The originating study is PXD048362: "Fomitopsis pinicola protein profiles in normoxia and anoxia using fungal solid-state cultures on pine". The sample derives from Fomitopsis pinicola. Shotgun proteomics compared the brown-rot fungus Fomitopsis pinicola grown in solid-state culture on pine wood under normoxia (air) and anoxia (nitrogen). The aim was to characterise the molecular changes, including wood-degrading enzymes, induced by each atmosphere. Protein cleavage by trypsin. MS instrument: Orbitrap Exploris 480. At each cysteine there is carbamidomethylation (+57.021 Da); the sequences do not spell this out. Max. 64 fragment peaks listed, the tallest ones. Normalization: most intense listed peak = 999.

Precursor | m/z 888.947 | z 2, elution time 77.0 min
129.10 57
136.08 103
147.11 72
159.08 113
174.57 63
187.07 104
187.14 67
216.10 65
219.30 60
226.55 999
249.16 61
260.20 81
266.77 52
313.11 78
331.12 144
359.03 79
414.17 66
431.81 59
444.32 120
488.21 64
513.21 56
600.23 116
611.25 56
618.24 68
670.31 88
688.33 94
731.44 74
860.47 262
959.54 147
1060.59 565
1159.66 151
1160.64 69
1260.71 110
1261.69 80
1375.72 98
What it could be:
1) DATNDTVTVESAEAILK	almost certain
Intensity explained: 53% | From protein: Isocitrate dehydrogenase [NADP] (FOMPIDRAFT_1022528, S8EIW0) | Neutral mass: 1775.879 Da
Marked peaks: 129.10 y1-H2O | 147.11 y1 | 159.08 a2 | 187.07 b2 | 216.10 int(TN) | 260.20 y2 | 313.11 int(TND-H2O) | 331.12 int(TND) | 444.32 y4 | 600.23 b6-H2O | 618.24 b6 | 731.44 y7 | 860.47 y8 | 959.54 y9 | 1060.59 y10 | 1159.66 y11 | 1260.71 y12 | 1375.72 y13